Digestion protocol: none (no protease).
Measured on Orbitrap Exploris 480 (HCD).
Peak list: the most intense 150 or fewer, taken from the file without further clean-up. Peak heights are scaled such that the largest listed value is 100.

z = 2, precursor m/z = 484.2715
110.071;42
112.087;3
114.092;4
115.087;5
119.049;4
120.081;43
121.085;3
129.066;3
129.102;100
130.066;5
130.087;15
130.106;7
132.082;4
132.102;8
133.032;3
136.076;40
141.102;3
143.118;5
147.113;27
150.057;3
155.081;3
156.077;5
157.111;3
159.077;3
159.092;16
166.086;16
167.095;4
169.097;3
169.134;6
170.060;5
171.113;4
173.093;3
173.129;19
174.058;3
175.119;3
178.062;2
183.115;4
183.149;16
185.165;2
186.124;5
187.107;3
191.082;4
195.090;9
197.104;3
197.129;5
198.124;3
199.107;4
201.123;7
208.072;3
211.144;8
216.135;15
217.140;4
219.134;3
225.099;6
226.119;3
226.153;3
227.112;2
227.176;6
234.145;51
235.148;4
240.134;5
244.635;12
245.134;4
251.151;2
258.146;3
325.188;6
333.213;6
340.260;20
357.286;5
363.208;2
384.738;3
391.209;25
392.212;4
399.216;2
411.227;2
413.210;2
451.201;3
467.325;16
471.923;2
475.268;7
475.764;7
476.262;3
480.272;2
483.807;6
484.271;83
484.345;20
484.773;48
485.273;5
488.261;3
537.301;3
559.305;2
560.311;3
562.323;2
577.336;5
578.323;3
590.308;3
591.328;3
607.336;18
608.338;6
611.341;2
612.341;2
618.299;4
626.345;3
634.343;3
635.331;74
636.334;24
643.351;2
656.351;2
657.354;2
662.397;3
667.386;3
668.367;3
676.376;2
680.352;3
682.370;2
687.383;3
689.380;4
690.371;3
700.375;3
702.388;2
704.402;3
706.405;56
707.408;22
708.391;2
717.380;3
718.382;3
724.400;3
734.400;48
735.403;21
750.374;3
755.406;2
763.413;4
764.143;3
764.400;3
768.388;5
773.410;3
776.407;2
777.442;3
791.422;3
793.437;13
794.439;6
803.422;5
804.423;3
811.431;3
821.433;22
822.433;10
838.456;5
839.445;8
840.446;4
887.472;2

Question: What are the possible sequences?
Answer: RSFPFVSK (confidence 99%)

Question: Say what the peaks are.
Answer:
- 112.087: imm. R-NH3
- 120.081: imm. F
- 121.085: imm. F 13C
- 129.102: y(1)-H2O
- 130.087: y(1)-NH3
- 130.106: y(1)-H2O 13C
- 147.113: y(1)
- 169.097: internal VS-H2O
- 187.107: internal VS
- 216.135: y(2)-H2O
- 217.140: y(2)-H2O 13C
- 227.112: b(2)-NH3
- 234.145: y(2)
- 235.148: y(2) 13C
- 244.635: b(4) 2+
- 245.134: b(4) 2+ 13C
- 333.213: y(3)
- 391.209: b(3)
- 392.212: b(3) 13C
- 475.268: precursor-H2O 2+
- 475.764: precursor-NH3 2+
- 476.262: precursor-NH3 2+ 13C
- 484.271: precursor 2+
- 484.773: precursor 2+ 13C
- 485.273: precursor 2+ 13C2
- 488.261: b(4)
- 560.311: y(5)-NH3
- 577.336: y(5)
- 607.336: a(5)
- 608.338: a(5) 13C
- 618.299: b(5)-NH3
- 635.331: b(5)
- 636.334: b(5) 13C
- 706.405: a(6)
- 707.408: a(6) 13C
- 724.400: y(6)
- 734.400: b(6)
- 735.403: b(6) 13C
- 793.437: a(7)
- 794.439: a(7) 13C
- 803.422: b(7)-H2O
- 804.423: b(7)-H2O 13C
- 811.431: y(7)
- 821.433: b(7)
- 822.433: b(7) 13C